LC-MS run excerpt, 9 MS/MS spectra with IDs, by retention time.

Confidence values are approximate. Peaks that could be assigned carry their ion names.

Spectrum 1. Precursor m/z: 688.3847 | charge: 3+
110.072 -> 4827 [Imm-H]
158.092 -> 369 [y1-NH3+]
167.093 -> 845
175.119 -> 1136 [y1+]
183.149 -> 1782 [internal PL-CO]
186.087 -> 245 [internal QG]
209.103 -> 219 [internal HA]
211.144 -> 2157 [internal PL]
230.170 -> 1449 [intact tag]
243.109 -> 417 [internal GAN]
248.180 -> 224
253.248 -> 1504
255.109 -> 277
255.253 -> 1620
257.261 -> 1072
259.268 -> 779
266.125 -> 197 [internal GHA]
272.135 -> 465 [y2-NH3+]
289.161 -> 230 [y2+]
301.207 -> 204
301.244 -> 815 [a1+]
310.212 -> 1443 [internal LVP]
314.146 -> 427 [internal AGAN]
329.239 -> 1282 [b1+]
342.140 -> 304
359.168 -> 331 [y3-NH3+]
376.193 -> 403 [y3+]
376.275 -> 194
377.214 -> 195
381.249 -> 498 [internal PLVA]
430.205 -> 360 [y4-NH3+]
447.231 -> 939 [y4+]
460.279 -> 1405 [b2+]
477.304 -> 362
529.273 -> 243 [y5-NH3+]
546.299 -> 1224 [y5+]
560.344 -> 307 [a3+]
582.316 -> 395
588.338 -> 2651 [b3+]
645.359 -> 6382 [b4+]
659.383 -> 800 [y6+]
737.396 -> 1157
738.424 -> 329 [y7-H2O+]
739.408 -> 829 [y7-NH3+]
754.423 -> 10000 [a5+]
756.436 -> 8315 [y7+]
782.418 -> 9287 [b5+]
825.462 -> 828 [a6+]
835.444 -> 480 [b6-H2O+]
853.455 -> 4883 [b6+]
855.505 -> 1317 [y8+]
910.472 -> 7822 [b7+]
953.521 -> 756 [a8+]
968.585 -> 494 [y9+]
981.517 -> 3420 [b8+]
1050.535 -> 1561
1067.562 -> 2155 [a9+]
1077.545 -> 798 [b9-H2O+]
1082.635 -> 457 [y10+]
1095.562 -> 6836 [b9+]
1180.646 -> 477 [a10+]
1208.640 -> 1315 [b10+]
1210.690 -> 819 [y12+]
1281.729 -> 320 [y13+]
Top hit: (+229.16)-VMQGHAGANLVPLVASNR
Probability: 99%
Explained intensity: 90%
Bonds covered: 17 of 17
Order not shown by the fragments: none

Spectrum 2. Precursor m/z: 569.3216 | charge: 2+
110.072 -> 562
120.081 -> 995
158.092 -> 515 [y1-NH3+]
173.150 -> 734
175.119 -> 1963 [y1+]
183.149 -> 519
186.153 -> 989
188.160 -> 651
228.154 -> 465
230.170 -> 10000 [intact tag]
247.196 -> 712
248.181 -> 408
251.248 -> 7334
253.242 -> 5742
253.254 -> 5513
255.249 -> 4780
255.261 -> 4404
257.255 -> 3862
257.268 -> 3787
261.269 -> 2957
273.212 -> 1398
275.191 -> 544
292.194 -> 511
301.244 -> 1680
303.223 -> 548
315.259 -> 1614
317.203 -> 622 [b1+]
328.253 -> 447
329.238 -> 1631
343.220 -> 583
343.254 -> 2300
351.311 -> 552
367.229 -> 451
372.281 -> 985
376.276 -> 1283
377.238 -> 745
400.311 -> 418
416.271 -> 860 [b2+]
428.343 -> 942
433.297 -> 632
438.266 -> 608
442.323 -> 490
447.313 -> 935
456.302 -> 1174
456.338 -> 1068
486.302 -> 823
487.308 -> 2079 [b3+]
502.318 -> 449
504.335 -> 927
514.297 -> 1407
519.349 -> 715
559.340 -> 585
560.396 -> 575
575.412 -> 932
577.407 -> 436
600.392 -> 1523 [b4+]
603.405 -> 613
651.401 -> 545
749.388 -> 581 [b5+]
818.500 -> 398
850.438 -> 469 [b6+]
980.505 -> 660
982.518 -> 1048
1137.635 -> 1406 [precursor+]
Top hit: [+229.1629]-SVALC[+45.9877]TLR
Probability: 90%

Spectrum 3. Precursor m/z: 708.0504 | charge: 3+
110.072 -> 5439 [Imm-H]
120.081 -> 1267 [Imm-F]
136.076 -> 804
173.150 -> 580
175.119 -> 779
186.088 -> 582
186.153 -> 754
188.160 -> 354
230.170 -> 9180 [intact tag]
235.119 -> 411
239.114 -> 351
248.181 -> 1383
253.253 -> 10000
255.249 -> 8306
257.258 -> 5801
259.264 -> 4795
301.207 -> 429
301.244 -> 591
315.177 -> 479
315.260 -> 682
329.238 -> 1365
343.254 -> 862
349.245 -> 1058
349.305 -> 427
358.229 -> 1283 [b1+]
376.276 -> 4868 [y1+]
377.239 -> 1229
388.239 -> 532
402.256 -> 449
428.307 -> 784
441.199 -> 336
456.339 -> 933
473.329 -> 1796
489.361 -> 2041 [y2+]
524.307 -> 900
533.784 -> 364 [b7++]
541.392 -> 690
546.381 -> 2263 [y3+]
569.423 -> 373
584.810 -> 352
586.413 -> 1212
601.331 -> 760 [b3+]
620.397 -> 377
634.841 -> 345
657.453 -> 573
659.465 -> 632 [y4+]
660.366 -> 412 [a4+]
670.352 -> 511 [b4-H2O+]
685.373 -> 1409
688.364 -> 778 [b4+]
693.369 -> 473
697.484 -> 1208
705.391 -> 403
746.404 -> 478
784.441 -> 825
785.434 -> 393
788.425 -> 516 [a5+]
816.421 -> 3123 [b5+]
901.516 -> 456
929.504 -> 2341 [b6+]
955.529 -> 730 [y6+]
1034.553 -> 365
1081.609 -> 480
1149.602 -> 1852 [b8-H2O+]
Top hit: [+229.1629]-QWGSQLHTFC[+45.9877]IGLK[+229.1629]
Probability: 90%

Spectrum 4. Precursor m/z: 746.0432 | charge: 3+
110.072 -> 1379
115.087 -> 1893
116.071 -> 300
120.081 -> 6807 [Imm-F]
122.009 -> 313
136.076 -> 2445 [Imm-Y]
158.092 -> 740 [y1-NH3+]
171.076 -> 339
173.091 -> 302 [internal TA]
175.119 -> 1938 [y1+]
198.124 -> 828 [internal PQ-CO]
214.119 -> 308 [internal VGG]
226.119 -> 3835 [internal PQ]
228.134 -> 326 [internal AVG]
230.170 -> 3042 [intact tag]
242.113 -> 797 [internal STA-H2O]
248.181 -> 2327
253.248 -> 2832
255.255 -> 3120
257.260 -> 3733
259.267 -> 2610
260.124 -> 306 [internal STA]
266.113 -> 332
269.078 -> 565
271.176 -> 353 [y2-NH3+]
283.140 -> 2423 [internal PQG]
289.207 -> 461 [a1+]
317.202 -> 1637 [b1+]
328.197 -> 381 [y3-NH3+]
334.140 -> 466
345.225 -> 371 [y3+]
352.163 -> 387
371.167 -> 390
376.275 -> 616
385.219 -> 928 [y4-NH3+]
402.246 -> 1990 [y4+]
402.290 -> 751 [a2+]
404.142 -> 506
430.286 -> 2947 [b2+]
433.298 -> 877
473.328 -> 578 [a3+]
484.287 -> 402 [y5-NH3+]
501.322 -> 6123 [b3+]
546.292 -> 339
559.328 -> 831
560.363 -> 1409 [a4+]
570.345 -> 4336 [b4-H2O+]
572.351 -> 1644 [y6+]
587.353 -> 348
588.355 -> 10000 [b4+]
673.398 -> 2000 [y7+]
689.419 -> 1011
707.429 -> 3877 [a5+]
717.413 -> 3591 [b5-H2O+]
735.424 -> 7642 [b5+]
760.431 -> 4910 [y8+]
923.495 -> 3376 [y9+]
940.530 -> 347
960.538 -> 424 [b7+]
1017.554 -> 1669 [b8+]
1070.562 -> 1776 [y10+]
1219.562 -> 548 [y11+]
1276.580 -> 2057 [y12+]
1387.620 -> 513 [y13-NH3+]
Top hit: [+229.1629]-SLASFPQGC[+45.9877]FYSTAVGGLR
Probability: 90%

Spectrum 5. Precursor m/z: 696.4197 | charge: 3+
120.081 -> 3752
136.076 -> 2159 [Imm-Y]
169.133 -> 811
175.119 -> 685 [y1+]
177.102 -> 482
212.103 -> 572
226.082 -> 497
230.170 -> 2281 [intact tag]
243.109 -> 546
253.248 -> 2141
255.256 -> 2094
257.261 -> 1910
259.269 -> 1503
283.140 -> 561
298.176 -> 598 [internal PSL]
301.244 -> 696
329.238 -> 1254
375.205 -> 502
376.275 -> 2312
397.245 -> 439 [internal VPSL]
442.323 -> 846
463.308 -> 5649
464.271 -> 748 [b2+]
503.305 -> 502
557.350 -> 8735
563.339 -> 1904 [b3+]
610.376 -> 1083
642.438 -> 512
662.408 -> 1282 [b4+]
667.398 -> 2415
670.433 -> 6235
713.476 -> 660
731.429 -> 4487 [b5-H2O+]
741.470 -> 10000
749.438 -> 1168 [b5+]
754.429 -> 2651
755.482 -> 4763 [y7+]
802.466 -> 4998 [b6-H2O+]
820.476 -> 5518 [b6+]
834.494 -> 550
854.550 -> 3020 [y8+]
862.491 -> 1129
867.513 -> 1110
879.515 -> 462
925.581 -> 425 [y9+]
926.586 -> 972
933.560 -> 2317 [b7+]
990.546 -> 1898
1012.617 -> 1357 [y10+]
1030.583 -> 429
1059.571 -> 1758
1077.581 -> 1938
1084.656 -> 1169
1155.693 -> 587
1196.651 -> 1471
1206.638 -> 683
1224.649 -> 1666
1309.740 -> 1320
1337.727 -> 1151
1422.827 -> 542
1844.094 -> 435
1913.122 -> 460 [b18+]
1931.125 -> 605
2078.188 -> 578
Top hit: (+229.16)-YAVVSAIAASAVPSLVLAR
Probability: 99%
Explained intensity: 33%
Bonds covered: 11 of 18
Order not shown by the fragments: Y1-A2, P13-A18
Likely also present: (+229.16)-VLDLAIPVNRPGQLQSFLLSGNQNQQSYLSGFSK(+229.16)/6 at m/z 697.05, with y1+ 376.275, b2+ 442.323, y2+ 463.308, b3+ 557.350, y3+ 610.376, y4+ 667.398, b4+ 670.433, b5+ 741.470, y5+ 754.429, y6+ 867.513, y7+ 1030.583, b15+ 1844.094, b16+ 1931.125, b17+ 2078.188

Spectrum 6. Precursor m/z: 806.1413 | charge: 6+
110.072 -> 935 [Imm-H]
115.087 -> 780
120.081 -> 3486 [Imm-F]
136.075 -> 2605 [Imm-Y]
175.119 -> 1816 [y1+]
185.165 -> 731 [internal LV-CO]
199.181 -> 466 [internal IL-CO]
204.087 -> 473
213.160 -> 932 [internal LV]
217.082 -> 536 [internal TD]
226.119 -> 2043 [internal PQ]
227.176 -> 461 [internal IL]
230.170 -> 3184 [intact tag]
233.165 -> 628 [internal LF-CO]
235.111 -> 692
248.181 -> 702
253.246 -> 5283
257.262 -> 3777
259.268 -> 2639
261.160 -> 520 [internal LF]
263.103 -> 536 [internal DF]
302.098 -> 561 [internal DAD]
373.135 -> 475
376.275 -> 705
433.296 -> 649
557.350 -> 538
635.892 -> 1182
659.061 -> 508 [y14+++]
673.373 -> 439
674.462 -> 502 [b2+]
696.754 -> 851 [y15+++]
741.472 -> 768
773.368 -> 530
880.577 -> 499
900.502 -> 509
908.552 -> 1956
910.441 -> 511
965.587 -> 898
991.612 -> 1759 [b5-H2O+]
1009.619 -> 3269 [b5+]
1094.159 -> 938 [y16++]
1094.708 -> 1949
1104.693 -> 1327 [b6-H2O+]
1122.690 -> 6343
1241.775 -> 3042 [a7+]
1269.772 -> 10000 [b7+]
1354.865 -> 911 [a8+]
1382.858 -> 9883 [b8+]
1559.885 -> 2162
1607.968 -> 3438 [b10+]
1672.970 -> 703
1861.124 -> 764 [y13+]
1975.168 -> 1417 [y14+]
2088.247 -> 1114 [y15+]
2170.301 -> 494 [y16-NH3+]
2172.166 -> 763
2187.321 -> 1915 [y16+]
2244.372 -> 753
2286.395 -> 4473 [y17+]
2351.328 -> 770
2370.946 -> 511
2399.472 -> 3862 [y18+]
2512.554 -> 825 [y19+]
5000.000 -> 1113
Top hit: (+229.16)-SK(+229.16)PHTLFLPQYTDADFILVVLNGK(+229.16)ATLTVLK(+229.16)SNDR
Probability: 90%
Explained intensity: 64%
Bonds covered: 13 of 34
Order not shown by the fragments: S1-K2, P3-T5, L6-F7, P9-Q10, Y11-F16, G23-D34

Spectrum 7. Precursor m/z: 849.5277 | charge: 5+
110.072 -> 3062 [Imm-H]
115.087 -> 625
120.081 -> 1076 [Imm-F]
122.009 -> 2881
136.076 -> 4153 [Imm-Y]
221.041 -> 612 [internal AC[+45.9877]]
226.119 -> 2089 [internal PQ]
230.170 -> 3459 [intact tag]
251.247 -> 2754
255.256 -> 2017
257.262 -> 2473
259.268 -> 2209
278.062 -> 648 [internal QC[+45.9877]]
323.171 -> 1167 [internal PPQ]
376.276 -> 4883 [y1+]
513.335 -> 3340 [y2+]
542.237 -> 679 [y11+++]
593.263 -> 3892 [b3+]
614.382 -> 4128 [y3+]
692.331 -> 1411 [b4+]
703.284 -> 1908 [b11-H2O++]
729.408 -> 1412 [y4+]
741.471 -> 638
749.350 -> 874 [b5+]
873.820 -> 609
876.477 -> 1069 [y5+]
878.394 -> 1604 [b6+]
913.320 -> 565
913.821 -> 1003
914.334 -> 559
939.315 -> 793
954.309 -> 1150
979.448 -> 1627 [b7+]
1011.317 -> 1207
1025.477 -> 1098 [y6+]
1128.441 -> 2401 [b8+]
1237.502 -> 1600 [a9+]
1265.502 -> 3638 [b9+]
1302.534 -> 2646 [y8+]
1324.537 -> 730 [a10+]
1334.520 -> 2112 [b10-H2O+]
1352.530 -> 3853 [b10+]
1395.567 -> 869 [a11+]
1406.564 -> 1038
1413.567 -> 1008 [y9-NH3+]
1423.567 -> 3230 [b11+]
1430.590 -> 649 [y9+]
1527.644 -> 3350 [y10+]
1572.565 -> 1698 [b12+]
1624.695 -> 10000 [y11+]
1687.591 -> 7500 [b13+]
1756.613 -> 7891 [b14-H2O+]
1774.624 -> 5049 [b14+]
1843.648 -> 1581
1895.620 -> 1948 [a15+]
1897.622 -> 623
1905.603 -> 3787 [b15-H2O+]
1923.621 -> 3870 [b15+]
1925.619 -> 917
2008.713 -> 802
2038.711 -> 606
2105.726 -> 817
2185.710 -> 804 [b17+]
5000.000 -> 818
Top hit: [+229.1629]-C[+45.9877]VDVGETC[+45.9877]HSAC[+45.9877]DSC[+45.9877]IC[+45.9877]ALSYPPQC[+45.9877]QC[+45.9877]FDTHK[+229.1629]
Probability: 90%

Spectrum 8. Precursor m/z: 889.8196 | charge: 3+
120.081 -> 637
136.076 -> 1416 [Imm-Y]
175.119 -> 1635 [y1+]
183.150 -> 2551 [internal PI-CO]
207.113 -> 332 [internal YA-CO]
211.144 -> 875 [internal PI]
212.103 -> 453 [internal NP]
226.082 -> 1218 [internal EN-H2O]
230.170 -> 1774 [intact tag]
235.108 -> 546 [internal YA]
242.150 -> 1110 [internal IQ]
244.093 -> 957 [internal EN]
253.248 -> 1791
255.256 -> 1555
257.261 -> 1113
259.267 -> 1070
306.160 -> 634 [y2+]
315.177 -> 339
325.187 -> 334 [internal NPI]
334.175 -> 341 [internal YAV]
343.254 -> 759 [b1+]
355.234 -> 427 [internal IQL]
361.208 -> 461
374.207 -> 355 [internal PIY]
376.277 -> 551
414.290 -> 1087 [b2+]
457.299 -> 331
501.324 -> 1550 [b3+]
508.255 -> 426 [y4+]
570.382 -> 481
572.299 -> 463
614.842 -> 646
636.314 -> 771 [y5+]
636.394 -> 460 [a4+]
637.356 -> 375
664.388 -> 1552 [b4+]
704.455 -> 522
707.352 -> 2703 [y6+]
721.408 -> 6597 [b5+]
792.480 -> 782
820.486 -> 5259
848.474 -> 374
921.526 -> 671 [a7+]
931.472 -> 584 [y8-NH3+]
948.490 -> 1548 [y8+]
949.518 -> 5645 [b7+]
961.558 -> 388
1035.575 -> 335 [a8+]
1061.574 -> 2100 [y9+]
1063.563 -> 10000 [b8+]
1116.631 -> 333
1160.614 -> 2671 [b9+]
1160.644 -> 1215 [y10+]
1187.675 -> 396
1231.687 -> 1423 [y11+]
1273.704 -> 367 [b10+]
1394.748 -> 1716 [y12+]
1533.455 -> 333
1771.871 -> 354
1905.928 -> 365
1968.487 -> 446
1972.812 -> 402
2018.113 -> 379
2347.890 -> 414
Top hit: (+229.16)-LASYGVENPIYAVIQLAQTTMR
Probability: 99%
Explained intensity: 74%
Bonds covered: 18 of 21
Order not shown by the fragments: V6-E7, Q15-L16

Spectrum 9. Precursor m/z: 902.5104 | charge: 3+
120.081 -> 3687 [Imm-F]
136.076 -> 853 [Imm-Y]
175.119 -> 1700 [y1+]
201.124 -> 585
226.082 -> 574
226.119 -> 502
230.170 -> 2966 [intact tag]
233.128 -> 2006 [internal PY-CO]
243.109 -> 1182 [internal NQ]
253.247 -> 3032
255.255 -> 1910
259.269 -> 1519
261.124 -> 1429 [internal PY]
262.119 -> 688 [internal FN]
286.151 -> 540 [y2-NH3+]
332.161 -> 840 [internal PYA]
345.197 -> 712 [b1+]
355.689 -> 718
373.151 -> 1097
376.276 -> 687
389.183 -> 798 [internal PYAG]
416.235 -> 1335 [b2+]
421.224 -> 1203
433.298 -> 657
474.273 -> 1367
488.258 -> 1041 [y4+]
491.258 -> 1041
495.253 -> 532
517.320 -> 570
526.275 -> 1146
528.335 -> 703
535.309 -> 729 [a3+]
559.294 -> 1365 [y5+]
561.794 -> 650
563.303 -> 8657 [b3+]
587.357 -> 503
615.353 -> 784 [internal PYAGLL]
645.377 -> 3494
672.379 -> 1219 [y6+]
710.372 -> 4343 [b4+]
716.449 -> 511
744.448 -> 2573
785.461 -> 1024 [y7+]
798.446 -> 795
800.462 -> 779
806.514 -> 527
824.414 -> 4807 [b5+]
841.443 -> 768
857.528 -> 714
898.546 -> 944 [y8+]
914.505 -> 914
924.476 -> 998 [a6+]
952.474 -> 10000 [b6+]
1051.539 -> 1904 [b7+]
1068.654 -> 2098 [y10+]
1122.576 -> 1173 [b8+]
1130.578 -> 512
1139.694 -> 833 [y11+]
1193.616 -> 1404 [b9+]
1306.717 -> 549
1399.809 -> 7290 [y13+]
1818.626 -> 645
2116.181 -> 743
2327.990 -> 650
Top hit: (+229.16)-DAFFNQVAALPYAGLLLLANAQR
Probability: 99%
Explained intensity: 68%
Bonds covered: 18 of 22
Order not shown by the fragments: P11-Y12, G14-L15, N20-Q22

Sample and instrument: Species: Lathyrus oleraceus subsp. oleraceus. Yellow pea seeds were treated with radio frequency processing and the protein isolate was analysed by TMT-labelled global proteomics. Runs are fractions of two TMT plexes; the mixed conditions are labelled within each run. Conditions of this sample: material: seed protein isolate. Digestion: trypsin. Measurements were performed with Q Exactive as the instrument.